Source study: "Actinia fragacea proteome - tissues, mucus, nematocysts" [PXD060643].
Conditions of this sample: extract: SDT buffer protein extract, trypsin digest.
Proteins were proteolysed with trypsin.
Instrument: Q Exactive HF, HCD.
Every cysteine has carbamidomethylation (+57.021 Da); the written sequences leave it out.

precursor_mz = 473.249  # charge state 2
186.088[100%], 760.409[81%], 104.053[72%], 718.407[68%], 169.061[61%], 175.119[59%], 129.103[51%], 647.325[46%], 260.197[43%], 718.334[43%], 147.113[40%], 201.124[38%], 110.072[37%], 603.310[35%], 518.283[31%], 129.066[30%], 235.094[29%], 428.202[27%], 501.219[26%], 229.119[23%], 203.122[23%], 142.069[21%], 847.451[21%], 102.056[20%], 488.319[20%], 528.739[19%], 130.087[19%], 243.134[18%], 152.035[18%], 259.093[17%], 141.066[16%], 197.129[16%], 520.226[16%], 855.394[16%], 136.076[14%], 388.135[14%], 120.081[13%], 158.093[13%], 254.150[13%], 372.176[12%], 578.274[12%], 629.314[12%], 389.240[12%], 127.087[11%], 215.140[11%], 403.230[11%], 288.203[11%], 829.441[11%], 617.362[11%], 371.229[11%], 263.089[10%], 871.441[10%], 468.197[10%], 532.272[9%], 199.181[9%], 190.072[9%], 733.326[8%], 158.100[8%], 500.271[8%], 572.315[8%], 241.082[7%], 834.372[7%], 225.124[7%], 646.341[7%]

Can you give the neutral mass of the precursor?
Computed: 944.483 Da. Method: (m/z − 1.00728) × 2.

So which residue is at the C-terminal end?
K, that is, lysine.

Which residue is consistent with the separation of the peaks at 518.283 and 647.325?
Delta = 129.042; match: glutamate (E) (residue mass 129.043).

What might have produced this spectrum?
{"GQLEEEIK": "99%"}

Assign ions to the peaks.
147.113 (y(1)) | 260.197 (y(2)) | 389.240 (y(3)) | 518.283 (y(4)) | 647.325 (y(5)) | 760.409 (y(6)) | 186.088 (b(2)) | 129.103 (y(1)-H2O) | 130.087 (y(1)-NH3) | 371.229 (y(3)-H2O) | 500.271 (y(4)-H2O) | 629.314 (y(5)-H2O) | 871.441 (y(7)-NH3) | 169.061 (b(2)-NH3) | 158.093 (a(2)) | 372.176 (int. LEE) | 388.135 (int. EEE) | 501.219 (int. LEEE) | 102.056 (immonium E)
Probable co-eluting peptide: VETETVIR/2 at m/z 473.77, with 175.119 (y(1)) | 229.119 (b(2)) | 288.203 (y(2)) | 488.319 (y(4)) | 617.362 (y(5)) | 718.407 (y(6)) | 847.451 (y(7))